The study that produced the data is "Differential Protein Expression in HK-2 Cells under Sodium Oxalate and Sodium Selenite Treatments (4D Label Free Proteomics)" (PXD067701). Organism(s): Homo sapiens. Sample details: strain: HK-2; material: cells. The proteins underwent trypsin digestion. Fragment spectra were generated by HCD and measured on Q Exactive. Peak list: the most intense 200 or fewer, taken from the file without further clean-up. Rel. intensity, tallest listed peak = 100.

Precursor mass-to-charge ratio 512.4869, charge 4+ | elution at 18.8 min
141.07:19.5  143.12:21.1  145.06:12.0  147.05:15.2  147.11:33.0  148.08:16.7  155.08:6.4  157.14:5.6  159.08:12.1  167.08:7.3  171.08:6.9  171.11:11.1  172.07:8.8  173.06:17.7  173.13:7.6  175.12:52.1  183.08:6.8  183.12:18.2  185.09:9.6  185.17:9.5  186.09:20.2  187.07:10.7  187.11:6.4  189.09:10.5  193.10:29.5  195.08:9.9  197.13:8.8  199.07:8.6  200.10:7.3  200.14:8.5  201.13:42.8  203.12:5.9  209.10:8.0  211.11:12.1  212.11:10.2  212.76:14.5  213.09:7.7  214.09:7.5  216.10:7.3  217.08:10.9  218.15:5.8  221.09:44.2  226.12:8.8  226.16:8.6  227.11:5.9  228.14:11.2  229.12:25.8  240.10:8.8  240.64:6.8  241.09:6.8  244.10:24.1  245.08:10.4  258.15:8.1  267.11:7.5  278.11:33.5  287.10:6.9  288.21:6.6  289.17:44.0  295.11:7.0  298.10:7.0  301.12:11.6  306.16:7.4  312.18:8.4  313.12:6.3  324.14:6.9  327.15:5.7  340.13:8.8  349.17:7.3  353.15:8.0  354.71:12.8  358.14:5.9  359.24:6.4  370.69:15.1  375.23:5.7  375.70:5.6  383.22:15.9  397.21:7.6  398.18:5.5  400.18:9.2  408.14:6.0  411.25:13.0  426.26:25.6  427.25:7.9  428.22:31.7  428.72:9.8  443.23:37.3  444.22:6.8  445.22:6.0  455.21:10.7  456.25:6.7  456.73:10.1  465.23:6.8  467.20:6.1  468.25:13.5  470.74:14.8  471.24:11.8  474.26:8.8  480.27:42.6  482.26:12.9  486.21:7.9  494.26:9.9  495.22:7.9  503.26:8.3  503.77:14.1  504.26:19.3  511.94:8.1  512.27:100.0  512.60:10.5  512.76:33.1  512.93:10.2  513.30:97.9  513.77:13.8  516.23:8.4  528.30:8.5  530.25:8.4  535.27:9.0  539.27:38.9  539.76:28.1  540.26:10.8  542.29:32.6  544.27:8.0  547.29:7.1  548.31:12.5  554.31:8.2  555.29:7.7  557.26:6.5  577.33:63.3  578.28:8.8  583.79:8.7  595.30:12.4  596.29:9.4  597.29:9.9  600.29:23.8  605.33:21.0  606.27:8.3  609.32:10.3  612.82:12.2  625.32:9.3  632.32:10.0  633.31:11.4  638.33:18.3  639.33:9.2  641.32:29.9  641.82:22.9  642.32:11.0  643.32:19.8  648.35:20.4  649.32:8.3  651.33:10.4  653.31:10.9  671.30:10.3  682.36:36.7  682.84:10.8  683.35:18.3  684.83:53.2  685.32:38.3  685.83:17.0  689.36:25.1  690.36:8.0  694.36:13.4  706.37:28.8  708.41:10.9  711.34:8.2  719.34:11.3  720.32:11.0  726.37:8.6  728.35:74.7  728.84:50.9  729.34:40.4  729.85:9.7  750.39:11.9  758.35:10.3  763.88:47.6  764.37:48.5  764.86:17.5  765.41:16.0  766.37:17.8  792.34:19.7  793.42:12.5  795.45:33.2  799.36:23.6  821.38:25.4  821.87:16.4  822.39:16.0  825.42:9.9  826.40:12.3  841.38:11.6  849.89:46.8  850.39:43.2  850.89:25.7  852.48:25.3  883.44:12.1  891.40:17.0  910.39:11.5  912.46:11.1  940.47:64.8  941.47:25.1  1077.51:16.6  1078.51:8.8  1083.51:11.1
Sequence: YGGAGDASSGFHGGHFVHMR, probability 0.99
Modifications: none | Intensity explained: 28% | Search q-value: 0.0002 | Peptide ends: one end was not made by the enzyme | Order not fixed by the main ion series: Y1-G2, G10-F11
Peaks accounted for: y1 175.12; internal GGA 186.09; a2 193.10; b2 221.09; internal AGD 244.10; b3 278.11; internal GAGD 301.12; y2 306.16; y3 443.23; y8^2 470.74; y8^2 iso1 471.24; y9^2 539.27; y4 542.29; y11^2 641.32; y11^2 iso1 641.82; y11^2 iso2 642.32; y12^2 684.83; y5 689.36; y5 iso1 690.36; y13-18^2 719.34; y13^2 728.35; y14^2 763.88; y15^2 821.38; y6 826.40; y16-17^2 841.38; y16^2 849.89; y16^2 iso1 850.39; y16^2 iso2 850.89; y7 883.44; y8 940.47; y8 iso1 941.47; y9 1077.51